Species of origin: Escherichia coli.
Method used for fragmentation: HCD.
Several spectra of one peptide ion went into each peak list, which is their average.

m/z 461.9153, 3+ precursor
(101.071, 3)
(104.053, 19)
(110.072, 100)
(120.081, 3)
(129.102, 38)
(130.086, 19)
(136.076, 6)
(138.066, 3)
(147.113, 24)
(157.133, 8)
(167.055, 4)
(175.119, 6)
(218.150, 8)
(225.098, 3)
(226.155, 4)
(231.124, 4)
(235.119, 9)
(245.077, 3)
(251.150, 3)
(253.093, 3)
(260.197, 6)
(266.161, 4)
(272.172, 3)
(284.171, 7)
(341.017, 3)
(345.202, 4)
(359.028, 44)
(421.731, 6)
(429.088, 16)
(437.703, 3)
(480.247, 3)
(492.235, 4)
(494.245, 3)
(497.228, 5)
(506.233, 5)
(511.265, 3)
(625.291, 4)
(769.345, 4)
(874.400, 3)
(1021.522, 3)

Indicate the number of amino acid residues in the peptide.
The peptide has 11 residues.

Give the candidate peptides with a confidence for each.
1. HPKHDMQHLLK (confidence 99%)

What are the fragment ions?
[(101.071, "Q immonium"), (104.053, "M immonium"), (110.072, "H immonium"), (129.102, "y1-H2O"), (130.086, "y1-NH3"), (147.113, "y1"), (225.098, "internal-HD-CO"), (226.155, "internal-PK"), (235.119, "b2"), (251.150, "internal-HL"), (253.093, "internal-HD"), (260.197, "y2"), (266.161, "internal-KH"), (345.202, "b3-H2O"), (437.703, "b7^2+"), (497.228, "b8-H2O^2+"), (506.233, "b8^2+"), (511.265, "y8^2+"), (874.400, "b7"), (1021.522, "y8")]

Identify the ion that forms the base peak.
Identity of m/z 110.072: H immonium - the immonium ion of histidine.

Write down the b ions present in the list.
b2, b7 and b8.